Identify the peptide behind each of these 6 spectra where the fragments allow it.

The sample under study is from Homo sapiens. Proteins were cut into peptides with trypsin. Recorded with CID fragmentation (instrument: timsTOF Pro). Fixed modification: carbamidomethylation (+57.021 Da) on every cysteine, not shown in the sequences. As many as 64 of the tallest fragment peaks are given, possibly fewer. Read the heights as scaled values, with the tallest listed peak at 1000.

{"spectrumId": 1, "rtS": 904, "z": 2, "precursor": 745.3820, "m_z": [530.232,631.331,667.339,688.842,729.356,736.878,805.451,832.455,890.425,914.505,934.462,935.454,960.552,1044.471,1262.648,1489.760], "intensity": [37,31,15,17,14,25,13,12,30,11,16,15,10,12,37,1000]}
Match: LDWDKAWEVTVK, 90%
Protein match: Glycogen phosphorylase, muscle form (PYGM, P00489); Order not shown by the fragments: W3-D4, W7-E8, V9-K12
Ion assignments:
ion	m/z
y10++	631.331
y11++	688.842
b6+	729.356
p-NH3++	736.878
y7+	832.455
y8+	960.552
b8+	1044.471
p+	1489.760

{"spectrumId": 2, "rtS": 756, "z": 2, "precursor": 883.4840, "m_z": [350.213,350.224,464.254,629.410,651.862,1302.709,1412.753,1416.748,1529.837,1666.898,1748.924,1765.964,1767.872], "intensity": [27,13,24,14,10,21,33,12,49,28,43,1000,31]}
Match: VHINPNSLFDVQVKR, 90%
Protein match: Glycogen phosphorylase, muscle form (PYGM, P00489); Order not shown by the fragments: P5-D10, V11-R15
Ion assignments:
ion	m/z
b3+	350.213
b4+	464.254
y5+	629.410
y11++	651.862
y11+	1302.709
y12+	1416.748
y13+	1529.837
y14+	1666.898
p+	1765.964

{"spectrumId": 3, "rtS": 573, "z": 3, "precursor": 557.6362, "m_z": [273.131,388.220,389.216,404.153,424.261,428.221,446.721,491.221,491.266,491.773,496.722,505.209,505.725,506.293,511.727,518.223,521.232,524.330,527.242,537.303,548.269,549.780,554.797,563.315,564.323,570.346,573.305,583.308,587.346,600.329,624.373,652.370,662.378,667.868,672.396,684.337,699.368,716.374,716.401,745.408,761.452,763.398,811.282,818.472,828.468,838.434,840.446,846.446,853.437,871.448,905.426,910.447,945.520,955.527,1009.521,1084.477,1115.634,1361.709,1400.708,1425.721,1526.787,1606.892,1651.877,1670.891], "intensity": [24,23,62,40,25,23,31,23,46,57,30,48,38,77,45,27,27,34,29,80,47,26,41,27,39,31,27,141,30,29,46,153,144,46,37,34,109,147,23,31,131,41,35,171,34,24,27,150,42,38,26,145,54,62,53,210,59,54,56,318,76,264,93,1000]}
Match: IRIDAM(ox)HGVVGPYVK, 99%
Protein match: Phosphoglucomutase-1 (PGM1, P36871); Order not shown by the fragments: I1-M6, P12-Y13, V14-K15
Ion assignments:
ion	m/z
b8-H2O++	446.721
y4+	506.293
b10++	554.797
y5+	563.315
b11++	583.308
b6-CH4SO+	652.370
y6+	662.378
b6+	716.374
y7+	761.452
y8+	818.472
b7+	853.437
b8+	910.447
b9-CH4SO+	945.520
y9+	955.527
b9+	1009.521
b13+	1425.721
p+	1670.891

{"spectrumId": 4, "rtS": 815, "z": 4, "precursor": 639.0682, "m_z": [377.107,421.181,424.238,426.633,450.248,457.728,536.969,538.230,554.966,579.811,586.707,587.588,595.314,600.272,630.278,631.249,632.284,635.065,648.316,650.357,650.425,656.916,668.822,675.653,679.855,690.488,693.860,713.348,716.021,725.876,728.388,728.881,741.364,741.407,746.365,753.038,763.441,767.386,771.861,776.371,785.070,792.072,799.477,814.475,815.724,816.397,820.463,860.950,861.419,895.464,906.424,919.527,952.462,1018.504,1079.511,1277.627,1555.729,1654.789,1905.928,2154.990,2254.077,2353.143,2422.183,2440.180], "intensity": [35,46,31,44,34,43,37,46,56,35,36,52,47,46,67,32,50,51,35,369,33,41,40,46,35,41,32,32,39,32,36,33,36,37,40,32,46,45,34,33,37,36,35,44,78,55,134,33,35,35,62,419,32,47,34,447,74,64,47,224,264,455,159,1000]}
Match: LSVVDQEKVDKFM(ox)IELDGTENK, 90%
Protein match: Beta-enolase (ENO3, P13929); Order not shown by the fragments: D5-K8, D10-M13, I14-E15, L16-K22
Ion assignments:
ion	m/z
b8++	450.248
internal DKFM(ox)	538.230
y7+	776.371
y20+++	785.070
y9+	1018.504
y13+	1555.729
y14+	1654.789
y18+	2154.990
y19+	2254.077
y20+	2353.143
y21-H2O+	2422.183
y21+	2440.180

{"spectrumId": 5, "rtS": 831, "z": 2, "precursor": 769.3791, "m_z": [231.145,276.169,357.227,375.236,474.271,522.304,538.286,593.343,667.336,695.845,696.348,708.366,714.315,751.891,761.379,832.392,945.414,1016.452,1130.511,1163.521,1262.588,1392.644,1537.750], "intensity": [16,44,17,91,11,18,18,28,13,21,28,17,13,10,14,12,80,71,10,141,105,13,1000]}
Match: FKVFADYEEYVK, 60%; FKVFADYEDYIK, 40%
Different peptides fit this precursor.
Ion assignments (first sequence):
ion	m/z
b2+	276.169
b3-H2O+	357.227
b3+	375.236
b4+	522.304
y4+	538.286
b5+	593.343
y11++	695.845
y11++ isotope	696.348
b6+	708.366
y7+	945.414
y8+	1016.452
y9+	1163.521
y10+	1262.588
p+	1537.750

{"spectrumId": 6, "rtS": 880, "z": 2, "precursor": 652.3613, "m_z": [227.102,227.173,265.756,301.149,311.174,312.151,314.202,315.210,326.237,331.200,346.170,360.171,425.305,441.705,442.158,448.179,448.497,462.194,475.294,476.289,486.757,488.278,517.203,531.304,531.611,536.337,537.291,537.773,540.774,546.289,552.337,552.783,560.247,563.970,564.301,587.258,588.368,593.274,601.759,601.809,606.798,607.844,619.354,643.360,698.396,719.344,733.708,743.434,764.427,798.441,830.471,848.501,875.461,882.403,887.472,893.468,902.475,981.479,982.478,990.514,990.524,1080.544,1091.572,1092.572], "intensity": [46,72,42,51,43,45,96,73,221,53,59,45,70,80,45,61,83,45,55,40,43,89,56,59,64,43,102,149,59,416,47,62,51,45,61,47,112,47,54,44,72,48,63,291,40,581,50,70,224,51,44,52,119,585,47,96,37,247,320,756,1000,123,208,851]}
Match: VLTPELYAELR, 85%; something else, 15%
Protein match: Creatine kinase B-type (CKB, P12277); Order not shown by the fragments: V1-L2, L6-Y7, E9-R11
Ion assignments:
ion	m/z
b3+	314.202
y8-H2O++	486.757
y4+	488.278
y9-H2O++	537.291
y9-NH3++	537.773
y9++	546.289
p-H2O++	643.360
y6+	764.427
b7-H2O+	798.441
y7-H2O+	875.461
b8+	887.472
y7+	893.468
y8+	990.524
y9+	1091.572